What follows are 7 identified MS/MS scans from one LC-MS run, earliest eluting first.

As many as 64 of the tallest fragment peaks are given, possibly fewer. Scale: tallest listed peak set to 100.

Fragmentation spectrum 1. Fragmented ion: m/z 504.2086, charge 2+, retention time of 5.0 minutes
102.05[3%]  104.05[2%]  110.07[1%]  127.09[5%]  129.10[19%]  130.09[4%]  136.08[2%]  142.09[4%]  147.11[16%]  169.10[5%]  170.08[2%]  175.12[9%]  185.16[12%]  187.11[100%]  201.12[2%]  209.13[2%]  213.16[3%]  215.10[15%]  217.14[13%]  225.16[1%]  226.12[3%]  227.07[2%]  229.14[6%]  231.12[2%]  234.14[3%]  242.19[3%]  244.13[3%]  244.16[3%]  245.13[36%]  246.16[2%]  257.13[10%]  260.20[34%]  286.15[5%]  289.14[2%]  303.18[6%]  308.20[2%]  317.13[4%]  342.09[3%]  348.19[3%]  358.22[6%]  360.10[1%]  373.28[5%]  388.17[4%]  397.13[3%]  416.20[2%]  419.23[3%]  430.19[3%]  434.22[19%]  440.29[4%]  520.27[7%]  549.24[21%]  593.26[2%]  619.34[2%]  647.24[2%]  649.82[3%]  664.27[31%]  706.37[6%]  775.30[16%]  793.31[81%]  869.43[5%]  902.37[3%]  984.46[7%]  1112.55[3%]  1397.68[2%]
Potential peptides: {"DVEDDMQR": "99%"}
Modified residues: none | Neutral mass: 1006.403 Da
Annotation: {"y1": 175.12, "y2": 303.18, "y3": 434.22, "y4": 549.24, "y5": 664.27, "y6": 793.31, "b2": 215.10, "y2-NH3": 286.15, "y5-NH3": 647.24, "y6-H2O": 775.30, "a2": 187.11, "int(EDD-H2O)": 342.09, "int(EDD)": 360.10, "immonium E": 102.05, "immonium M": 104.05}

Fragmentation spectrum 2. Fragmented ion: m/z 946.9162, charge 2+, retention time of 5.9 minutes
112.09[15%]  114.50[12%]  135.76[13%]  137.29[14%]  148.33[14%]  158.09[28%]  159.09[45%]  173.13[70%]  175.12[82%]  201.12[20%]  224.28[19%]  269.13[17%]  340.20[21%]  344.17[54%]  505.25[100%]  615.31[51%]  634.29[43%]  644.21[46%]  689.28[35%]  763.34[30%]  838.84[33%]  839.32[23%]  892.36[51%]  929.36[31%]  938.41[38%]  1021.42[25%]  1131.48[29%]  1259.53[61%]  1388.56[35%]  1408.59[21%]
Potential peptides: {"SLREEQEEEEEGSWR": "99%"}
Modified residues: none | Neutral mass: 1891.818 Da
Annotation: {"y1": 175.12, "y4": 505.25, "y5": 634.29, "y6": 763.34, "y7": 892.36, "y8": 1021.42, "b2": 201.12, "b5": 615.31, "b10": 1259.53, "b11": 1388.56, "y1-NH3": 158.09, "y2-NH3": 344.17, "b3-NH3": 340.20, "a2": 173.13, "prec-NH3++": 938.41, "immonium R-NH3": 112.09, "immonium W": 159.09}

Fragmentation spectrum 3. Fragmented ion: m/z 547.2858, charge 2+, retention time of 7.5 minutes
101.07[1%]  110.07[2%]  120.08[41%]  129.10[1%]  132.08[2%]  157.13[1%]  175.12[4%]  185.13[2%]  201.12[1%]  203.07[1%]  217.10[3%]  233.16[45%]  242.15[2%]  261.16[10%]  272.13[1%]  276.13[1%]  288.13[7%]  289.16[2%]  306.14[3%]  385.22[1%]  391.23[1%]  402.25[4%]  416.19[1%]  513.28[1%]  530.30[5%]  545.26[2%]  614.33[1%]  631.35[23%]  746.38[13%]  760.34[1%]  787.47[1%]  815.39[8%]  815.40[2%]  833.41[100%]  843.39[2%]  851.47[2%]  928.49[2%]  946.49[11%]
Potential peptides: {"FLSDTQLNR": "99%"}
Modified residues: none | Neutral mass: 1092.557 Da
Annotation: {"y1": 175.12, "y2": 289.16, "y3": 402.25, "y4": 530.30, "y5": 631.35, "y6": 746.38, "y7": 833.41, "y8": 946.49, "b2": 261.16, "y2-NH3": 272.13, "y3-NH3": 385.22, "y4-NH3": 513.28, "y5-NH3": 614.33, "y7-H2O": 815.40, "y8-H2O": 928.49, "a2": 233.16, "int(LS)": 201.12, "int(SD)": 203.07, "int(QL)": 242.15, "immonium Q": 101.07, "immonium F": 120.08}

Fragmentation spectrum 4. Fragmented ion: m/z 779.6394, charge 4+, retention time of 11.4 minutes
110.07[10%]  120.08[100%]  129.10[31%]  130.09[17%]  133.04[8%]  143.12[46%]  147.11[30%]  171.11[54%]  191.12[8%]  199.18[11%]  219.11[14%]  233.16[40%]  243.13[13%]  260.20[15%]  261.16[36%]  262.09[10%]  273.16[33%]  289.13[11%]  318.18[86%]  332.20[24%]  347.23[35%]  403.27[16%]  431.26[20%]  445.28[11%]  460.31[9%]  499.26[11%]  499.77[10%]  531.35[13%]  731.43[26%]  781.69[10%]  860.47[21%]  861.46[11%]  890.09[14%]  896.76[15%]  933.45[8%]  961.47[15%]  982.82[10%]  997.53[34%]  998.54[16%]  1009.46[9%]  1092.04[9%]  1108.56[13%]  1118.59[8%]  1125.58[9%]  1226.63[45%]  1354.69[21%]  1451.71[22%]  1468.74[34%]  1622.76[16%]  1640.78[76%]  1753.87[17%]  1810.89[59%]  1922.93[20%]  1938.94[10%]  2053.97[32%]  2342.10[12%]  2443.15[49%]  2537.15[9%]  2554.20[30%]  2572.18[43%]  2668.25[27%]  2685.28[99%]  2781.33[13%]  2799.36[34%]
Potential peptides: {"VAFLLETC(cam)KDQGLGDNGATQHEAEALSLK": "99%"}
Modified residues: carbamidomethylation on C8 | Neutral mass: 3114.528 Da
Annotation: {"y1": 147.11, "y2": 260.20, "y3": 347.23, "y4": 460.31, "y5": 531.35, "y7": 731.43, "y8": 860.47, "y9": 997.53, "y9++": 499.26, "y10": 1125.58, "y11": 1226.63, "y13": 1354.69, "y14": 1468.74, "y16": 1640.78, "y17": 1753.87, "y18": 1810.89, "y19": 1938.94, "y20": 2053.97, "y22": 2342.10, "y23": 2443.15, "y24": 2572.18, "y25": 2685.28, "y26+++": 933.45, "b2": 171.11, "b3": 318.18, "b4": 431.26, "y1-H2O": 129.10, "y1-NH3": 130.09, "y10-NH3": 1108.56, "y14-NH3": 1451.71, "y16-H2O": 1622.76, "y19-NH3++": 961.47, "y24-H2O": 2554.20, "y25-NH3": 2668.25, "y26-NH3": 2781.33, "a2": 143.12, "a4": 403.27, "int(AF-CO)": 191.12, "int(AF)": 219.11, "int(FL-CO)": 233.16, "int(LE)": 243.13, "int(FL)": 261.16, "int(TC(cam))": 262.09, "int(C(cam)K)": 289.13, "int(AFL)": 332.20, "int(AFLL)": 445.28, "immonium H": 110.07, "immonium F": 120.08, "immonium C(cam)": 133.04}

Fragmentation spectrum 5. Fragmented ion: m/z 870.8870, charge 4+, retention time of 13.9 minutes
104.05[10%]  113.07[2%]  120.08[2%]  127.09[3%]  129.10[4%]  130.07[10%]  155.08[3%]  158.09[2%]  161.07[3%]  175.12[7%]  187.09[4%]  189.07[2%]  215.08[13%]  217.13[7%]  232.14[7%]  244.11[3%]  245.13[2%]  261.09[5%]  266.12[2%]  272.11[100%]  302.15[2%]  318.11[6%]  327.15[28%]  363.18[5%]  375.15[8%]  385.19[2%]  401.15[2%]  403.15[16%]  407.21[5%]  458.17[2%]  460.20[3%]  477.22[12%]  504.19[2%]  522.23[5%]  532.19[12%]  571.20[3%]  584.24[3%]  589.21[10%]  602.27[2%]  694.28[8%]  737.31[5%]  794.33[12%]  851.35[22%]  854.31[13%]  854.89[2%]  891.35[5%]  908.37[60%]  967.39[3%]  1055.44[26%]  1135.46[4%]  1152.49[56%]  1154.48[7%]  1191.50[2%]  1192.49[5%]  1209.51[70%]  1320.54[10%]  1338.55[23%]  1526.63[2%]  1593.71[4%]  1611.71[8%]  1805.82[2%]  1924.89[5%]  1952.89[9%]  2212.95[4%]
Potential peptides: {"KIEAYMEDDRIC(cam)SPPFMELTSLC(cam)GDDTMR": "90%"}
Modified residues: carbamidomethylation on C12 and carbamidomethylation on C23 | Neutral mass: 3479.519 Da
Annotation: {"y1": 175.12, "y3": 407.21, "y4": 522.23, "y6": 694.28, "y7": 854.31, "y8": 967.39, "b13": 1611.71, "b14++": 854.89, "b15": 1805.82, "b16": 1952.89, "b18": 2212.95, "y1-NH3": 158.09, "b13-H2O": 1593.71, "a16": 1924.89, "immonium M": 104.05, "immonium F": 120.08}

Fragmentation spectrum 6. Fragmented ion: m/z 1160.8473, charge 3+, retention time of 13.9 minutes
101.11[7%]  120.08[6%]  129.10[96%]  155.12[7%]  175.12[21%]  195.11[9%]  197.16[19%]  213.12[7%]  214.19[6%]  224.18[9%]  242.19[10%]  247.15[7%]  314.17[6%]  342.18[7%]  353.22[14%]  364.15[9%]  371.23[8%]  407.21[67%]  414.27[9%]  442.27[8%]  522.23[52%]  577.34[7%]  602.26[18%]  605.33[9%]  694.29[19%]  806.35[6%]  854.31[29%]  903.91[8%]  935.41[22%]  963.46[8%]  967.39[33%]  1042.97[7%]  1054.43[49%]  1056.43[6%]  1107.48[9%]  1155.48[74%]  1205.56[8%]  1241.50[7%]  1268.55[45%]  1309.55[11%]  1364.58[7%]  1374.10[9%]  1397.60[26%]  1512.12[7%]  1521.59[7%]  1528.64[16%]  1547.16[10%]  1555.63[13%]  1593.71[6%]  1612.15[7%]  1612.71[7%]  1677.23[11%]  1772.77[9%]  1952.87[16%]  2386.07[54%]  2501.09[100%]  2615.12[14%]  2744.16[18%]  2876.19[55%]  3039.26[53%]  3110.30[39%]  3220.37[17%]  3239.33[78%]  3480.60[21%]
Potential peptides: {"KIEAYMEDDRIC(cam)SPPFMELTSLC(cam)GDDTMR": "99%"}
Modified residues: carbamidomethylation on C12 and carbamidomethylation on C23 | Neutral mass: 3479.520 Da
Annotation: {"y1": 175.12, "y3": 407.21, "y4": 522.23, "y7": 854.31, "y8": 967.39, "y9": 1054.43, "y10": 1155.48, "y11": 1268.55, "y12": 1397.60, "y13": 1528.64, "y15": 1772.77, "y16++": 935.41, "y20": 2386.07, "y21": 2501.09, "y24": 2876.19, "y25": 3039.26, "y26": 3110.30, "y27": 3239.33, "b2": 242.19, "b3": 371.23, "b4": 442.27, "b5": 605.33, "b13++": 806.35, "b16": 1952.87, "y23-NH3++": 1364.58, "b2-H2O": 224.18, "b3-H2O": 353.22, "b4-NH3++": 213.12, "b13-H2O": 1593.71, "a1": 101.11, "a2": 214.19, "a4": 414.27, "int(PP)": 195.11, "int(IEA)": 314.17, "int(PPF)": 342.18, "int(EAY)": 364.15, "int(PPFME)": 602.26, "immonium F": 120.08}

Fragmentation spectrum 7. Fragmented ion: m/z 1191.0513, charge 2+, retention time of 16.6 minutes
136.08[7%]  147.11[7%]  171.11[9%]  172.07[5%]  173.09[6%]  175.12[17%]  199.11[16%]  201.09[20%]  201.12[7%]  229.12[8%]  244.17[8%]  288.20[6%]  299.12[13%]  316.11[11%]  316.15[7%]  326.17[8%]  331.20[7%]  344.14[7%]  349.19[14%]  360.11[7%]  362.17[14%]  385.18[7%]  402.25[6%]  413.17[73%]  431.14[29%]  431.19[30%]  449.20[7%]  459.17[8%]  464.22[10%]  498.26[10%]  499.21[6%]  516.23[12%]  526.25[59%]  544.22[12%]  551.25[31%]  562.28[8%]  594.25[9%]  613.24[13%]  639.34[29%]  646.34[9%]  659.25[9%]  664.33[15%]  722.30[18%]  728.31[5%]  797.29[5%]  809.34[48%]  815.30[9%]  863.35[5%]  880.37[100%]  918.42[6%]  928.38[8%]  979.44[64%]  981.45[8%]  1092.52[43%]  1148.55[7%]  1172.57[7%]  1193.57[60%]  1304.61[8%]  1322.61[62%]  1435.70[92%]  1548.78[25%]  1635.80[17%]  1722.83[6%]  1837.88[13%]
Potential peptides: {"AEDDIDSSILETLVASC(cam)C(cam)NLR": "99%"}
Modified residues: carbamidomethylation on C17 and carbamidomethylation on C18 | Neutral mass: 2380.088 Da
Annotation: {"y1": 175.12, "y2": 288.20, "y3": 402.25, "y4": 562.28, "y5": 722.30, "y6": 809.34, "y7": 880.37, "y8": 979.44, "y9": 1092.52, "y10": 1193.57, "y11": 1322.61, "y12": 1435.70, "y13": 1548.78, "y14": 1635.80, "y15": 1722.83, "y16": 1837.88, "b2": 201.09, "b3": 316.11, "b4": 431.14, "b5": 544.22, "b6": 659.25, "y7-NH3": 863.35, "y11-H2O": 1304.61, "b8-H2O": 815.30, "b9-H2O": 928.38, "a2": 173.09, "a5": 516.23, "int(VA)": 171.11, "int(SI)": 201.12, "int(DI)": 229.12, "int(IDS)": 316.15, "int(DDI)": 344.14, "int(EDD)": 360.11, "int(DDID)": 459.17}

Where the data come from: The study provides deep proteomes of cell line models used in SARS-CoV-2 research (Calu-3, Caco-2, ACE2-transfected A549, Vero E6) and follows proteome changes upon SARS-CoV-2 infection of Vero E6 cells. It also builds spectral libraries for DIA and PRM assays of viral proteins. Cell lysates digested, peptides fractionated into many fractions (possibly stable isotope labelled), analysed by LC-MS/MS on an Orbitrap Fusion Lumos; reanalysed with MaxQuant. Recorded for this sample: material: cells. Cleaved with trypsin. Spectrometer: Orbitrap Fusion Lumos.